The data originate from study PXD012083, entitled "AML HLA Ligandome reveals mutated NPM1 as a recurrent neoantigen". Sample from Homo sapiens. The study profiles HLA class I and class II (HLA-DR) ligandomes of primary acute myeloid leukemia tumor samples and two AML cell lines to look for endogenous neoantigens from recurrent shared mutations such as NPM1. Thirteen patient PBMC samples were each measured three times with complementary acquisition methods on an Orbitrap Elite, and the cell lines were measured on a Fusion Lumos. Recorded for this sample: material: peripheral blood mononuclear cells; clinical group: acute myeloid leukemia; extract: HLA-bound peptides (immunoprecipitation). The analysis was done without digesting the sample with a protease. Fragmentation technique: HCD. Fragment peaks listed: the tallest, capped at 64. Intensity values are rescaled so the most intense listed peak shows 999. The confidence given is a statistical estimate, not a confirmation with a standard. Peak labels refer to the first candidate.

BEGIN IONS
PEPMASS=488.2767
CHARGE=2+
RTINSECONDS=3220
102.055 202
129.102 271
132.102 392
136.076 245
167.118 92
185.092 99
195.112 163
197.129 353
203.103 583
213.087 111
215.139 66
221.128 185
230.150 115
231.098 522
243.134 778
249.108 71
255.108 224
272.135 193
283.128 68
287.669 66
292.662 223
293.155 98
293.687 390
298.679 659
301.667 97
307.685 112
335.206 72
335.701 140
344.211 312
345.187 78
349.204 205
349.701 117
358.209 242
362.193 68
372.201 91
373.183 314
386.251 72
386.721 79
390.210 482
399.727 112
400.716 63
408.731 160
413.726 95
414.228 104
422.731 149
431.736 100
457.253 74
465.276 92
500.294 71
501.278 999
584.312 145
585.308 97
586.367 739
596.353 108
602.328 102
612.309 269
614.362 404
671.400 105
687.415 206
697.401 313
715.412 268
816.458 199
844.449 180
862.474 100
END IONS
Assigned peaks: 501.28 b4 | 243.13 y2-H2O | 586.37 a5 | 298.68 b5-H2O²⁺ | 203.10 int TE-CO | 231.10 int TE | 614.36 b5 | 132.10 y1 | 197.13 int IT-H2O | 373.18 b3 | 697.40 b6-H2O | 715.41 b6 | 358.21 b6²⁺ | 255.11 b2-NH3 | 687.42 a6 | 349.20 b6-H2O²⁺ | 102.06 imm E | 816.46 a7 | 272.14 b2 | 844.45 b7 | 422.73 b7²⁺ | 230.15 int TK | 307.69 b5²⁺ | 213.09 int TE-H2O | 596.35 b5-H2O | 413.73 b7-H2O²⁺ | 345.19 a3 | 386.25 int RTK | 362.19 y3 | 215.14 int IT
Candidate: DRTKITEL [99%]
PTMs: none; Theoretical neutral mass: 974.5397 Da; Precursor mass error: -0.8 ppm; Bonds covered: 6 of 7; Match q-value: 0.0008; Protein match: Cohesin subunit SA-2 (STAG2, Q8N3U4); Organism: Homo sapiens; Measured neutral mass: 974.539 Da; Stretches of unproven order: D1-R2